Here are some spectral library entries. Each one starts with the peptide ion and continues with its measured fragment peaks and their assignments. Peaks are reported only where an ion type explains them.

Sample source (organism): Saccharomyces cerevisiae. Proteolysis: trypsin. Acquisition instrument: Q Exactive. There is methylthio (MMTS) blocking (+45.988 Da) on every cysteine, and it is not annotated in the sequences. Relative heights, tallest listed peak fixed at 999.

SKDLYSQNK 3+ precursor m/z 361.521
84.0446 52 imm(Q-NH3)
84.0810 307 imm(K-NH3)
86.0967 405 imm(L/I)
129.1019 336 y1-H2O
130.0860 39 y1-NH3
136.0752 999 imm(Y)
147.1122 83 y1
198.1229 24 b2-H2O
216.0971 135 internal SQ
216.1337 47 b2
244.1276 76 y2-NH3
261.1547 236 y2
313.1477 69 b3-H2O
331.1597 111 b3
371.2030 43 y3-H2O
372.1855 105 y3-NH3
416.2487 24 a4
444.2439 173 b4
476.2449 443 y4
639.3057 35 y5
Certainty: 0.99

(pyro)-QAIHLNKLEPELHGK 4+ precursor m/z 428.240
129.1021 875 y1-H2O
147.1126 296 y1
155.0811 245 a2
204.1335 754 y2
340.6892 418 y6++
341.1917 999 y3
396.2069 322 y7-H2O++
405.2229 324 a4
433.2173 674 b4
454.2755 359 y4
546.3016 298 b5
660.3453 426 b6
680.3715 714 y6
Certainty: 0.99

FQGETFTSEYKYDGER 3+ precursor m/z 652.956
136.0752 181 imm(Y)
175.1183 371 y1
187.0701 307 internal GE
221.1282 302 internal TF-CO
249.1225 186 internal TF
259.1064 455 b2-NH3
270.1069 285 internal GET-H2O
276.1331 595 b2
288.1171 347 internal GET
350.1685 70 internal TFT
361.1817 999 y3
476.2052 275 y4
624.2812 344 y10++
639.2704 822 y5
697.8112 254 y11++
748.3343 196 y12++
767.3644 517 y6
832.3578 155 y14-H2O++
841.3668 610 y14++
896.8848 208 y15-NH3++
930.4255 534 y7
1059.4742 350 y8
1146.5040 685 y9
1247.5479 665 y10
1394.6201 132 y11
Certainty: 0.99

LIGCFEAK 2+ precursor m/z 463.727
84.0450 77 imm(E-H2O)
84.0812 82 imm(K-NH3)
86.0968 999 imm(L/I)
102.0551 99 imm(E)
120.0807 245 imm(F)
129.1023 101 y1-H2O
130.0861 47 y1-NH3
147.1120 68 y1
199.1799 262 a2
218.1492 78 y2
227.1743 35 b2
329.1817 15 y3-H2O
700.2774 115 y6
813.3578 37 y7
Certainty: 0.95

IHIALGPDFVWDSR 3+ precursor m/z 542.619
120.0807 999 imm(F)
159.0912 105 imm(W)
251.1478 252 b2
262.1500 781 y2
364.2318 100 b3
377.1764 106 y3
435.2721 144 b4
548.3529 310 b5
563.2548 716 y4
605.3737 136 b6
662.3253 349 y5
817.4512 157 b8
Certainty: 0.99

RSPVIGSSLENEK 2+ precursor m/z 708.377
102.0549 176 imm(E)
129.1019 594 y1-H2O
130.0859 450 y1-NH3
147.1122 770 y1
258.1437 391 y2-H2O
276.1546 313 y2
373.1706 261 y3-NH3
390.1967 556 y3
440.2606 386 b4
519.2358 180 y4
525.3469 207 a5
553.3436 565 b5
697.4012 177 b7
699.3719 284 prec-H2O++
699.8665 541 prec-NH3++
784.4282 399 b8
863.4034 288 y8
869.5164 296 a9
897.5100 459 b9
976.4901 187 y9
998.5643 244 a10
1026.5511 999 b10
1140.5956 450 b11
1241.6404 259 y12-H2O
1269.6398 460 b12
Certainty: 0.99